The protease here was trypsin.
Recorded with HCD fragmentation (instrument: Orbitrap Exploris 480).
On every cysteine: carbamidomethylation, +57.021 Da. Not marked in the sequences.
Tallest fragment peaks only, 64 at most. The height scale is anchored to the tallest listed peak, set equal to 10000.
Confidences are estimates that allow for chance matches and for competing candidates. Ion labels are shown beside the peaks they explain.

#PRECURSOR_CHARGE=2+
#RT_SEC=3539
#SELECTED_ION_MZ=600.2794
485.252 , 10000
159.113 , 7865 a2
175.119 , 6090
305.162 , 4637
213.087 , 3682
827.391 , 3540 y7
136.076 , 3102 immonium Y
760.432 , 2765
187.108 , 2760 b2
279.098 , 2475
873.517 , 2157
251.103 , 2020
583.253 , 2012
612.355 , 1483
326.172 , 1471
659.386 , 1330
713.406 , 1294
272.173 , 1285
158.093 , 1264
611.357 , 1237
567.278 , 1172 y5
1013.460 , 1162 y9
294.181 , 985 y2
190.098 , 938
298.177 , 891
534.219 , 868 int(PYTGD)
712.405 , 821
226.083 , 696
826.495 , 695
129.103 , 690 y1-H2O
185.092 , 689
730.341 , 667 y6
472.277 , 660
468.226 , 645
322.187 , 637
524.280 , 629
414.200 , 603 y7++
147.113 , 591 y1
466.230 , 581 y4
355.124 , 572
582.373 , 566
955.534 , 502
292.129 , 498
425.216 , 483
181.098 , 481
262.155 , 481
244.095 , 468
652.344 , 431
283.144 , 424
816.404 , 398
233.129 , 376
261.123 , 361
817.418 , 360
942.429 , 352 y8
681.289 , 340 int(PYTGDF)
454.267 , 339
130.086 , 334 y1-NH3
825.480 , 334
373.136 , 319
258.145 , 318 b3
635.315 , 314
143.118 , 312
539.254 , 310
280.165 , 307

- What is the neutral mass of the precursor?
  Applying (m/z − 1.00728) × 2 yields 1198.544 Da.

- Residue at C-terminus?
  K (lysine).

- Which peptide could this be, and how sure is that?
  1) SVADPYTGDFK (prob. 90%)

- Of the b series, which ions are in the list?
  b2 and b3.

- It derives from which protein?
  Putative cuticle protein (BmorCPR64, C0H6Q6), residues 26 to 36 (shared; other genes: 1).